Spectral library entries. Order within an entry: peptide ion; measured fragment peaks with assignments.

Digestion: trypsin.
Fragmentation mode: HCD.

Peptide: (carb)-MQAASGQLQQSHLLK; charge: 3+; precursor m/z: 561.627
101.071 : 81.8 [Imm-Q]
104.053 : 100.0 [Imm-M]
110.072 : 18.8 [Imm-H]
115.087 : 14.1
129.102 : 26.3 [y1-H2O]
130.086 : 35.8 [y1-NH3]
147.059 : 42.7 [a1]
147.113 : 40.9 [y1]
149.074 : 25.3
172.108 : 13.0
175.054 : 31.5 [b1]
186.088 : 19.6 [GQ internal]
227.266 : 21.3
227.282 : 51.9
242.150 : 13.3 [QL internal]
260.106 : 19.3
260.197 : 34.3 [y2]
273.120 : 22.6 [SGQ internal]
286.087 : 19.0 [b2-NH3]
303.112 : 26.0 [b2]
338.184 : 14.1 [SHL internal]
342.941 : 12.6
374.149 : 13.9 [b3]
483.792 : 12.2 [y8²⁺]
510.339 : 17.6 [y4]
576.333 : 18.4 [y10²⁺]
597.371 : 26.0 [y5]
611.331 : 12.8 [y11-NH3²⁺]
619.846 : 23.3 [y11²⁺]
655.367 : 18.5 [y12²⁺]
707.382 : 13.5
725.430 : 31.7 [y6]
745.905 : 12.5 [y14-H2O²⁺]
835.484 : 12.5 [y7-H2O]
836.462 : 21.2 [y7-NH3]
853.491 : 43.8 [y7]
966.573 : 50.6 [y8]
1151.651 : 15.5 [y10]
1238.684 : 16.6 [y11]
1642.420 : 13.4
Confidence: strong

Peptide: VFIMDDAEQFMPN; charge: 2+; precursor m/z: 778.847
101.071 : 3.1 [Imm-Q]
102.055 : 2.5 [Imm-E]
104.053 : 6.8 [Imm-M]
110.071 : 7.8
120.081 : 23.5 [Imm-F]
129.102 : 3.4
133.061 : 7.1 [y1]
136.076 : 2.2
147.113 : 2.9
175.119 : 2.2
187.144 : 3.3
201.123 : 3.8
213.087 : 12.5 [y2-NH3]
215.140 : 3.6
219.150 : 6.4 [a2]
227.269 : 2.6
229.118 : 3.4
230.114 : 100.0 [y2]
233.165 : 1.9 [FI-CO internal]
240.098 : 1.8 [EQ-H2O internal]
245.132 : 1.8 [IM internal]
247.144 : 13.1 [b2]
258.109 : 1.8 [EQ internal]
261.160 : 2.3 [FI internal]
360.228 : 5.8 [b3]
361.154 : 4.4 [y3]
362.102 : 1.9 [MDD internal]
431.141 : 1.8 [DDAE internal]
433.139 : 2.1 [MDDA internal]
562.183 : 2.1
690.239 : 2.4
703.313 : 1.8 [b6-H2O]
721.325 : 2.1 [b6]
792.360 : 3.7 [b7]
837.306 : 3.0
921.404 : 3.2 [b8]
950.394 : 2.0
1019.529 : 3.4
1049.457 : 2.6 [b9]
1223.624 : 2.0
Confidence: very strong